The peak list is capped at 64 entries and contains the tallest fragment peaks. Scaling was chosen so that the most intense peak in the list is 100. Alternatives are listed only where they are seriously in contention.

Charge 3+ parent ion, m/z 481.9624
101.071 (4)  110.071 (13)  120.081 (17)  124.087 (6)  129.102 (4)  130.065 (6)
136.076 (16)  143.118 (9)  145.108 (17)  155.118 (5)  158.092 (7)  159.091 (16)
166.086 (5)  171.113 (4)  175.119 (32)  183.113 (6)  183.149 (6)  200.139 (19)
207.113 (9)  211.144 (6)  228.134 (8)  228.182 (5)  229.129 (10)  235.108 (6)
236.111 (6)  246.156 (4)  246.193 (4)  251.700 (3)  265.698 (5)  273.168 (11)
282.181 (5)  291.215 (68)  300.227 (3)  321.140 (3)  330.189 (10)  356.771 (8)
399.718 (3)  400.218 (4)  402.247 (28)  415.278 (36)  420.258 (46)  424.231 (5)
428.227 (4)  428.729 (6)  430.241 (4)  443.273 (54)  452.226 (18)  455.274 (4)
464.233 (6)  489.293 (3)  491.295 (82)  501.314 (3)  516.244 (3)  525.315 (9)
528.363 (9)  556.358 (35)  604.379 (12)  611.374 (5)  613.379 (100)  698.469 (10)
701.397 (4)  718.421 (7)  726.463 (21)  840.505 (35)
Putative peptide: [iTRAQ4plex]-QGLLGINIAEK[iTRAQ4plex]
Certainty: very high
Other contenders: n/a
Formula: C59[13C]6H114N16[15N]2O18; Monoisotopic mass: 1442.8700 Da; Error: -3.2 ppm; Bond coverage: 10 of 10; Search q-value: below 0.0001; Source protein: Long-chain specific acyl-CoA dehydrogenase, mitochondrial (Acadl, P51174); Residues: 96-106; Species: Mus musculus; Observed mass: 1442.865 Da
Assignments: immonium Q (101.071) | internal GL-CO (143.118) | tag ion (145.108) | internal GL (171.113) | internal IN-CO (200.139) | internal IN (228.134) | b1+ (273.168) | y1+ (291.215) | b2+ (330.189) | y2-H2O+ (402.247) | a3+ (415.278) | y2+ (420.258) | b3+ (443.273) | y3+ (491.295) | y8++ (501.314) | a4+ (528.363) | b4+ (556.358) | y4+ (604.379) | b5+ (613.379) | a6+ (698.469) | y5-NH3+ (701.397) | y5+ (718.421) | b6+ (726.463) | b7+ (840.505)

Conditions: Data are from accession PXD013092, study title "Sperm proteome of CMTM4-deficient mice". Species: Mus musculus. Recorded for this sample: material: sperm; itraq mix: Cmtm4 knockout and wild type. Enzymatic digestion was performed using trypsin. Which instrument? Q Exactive.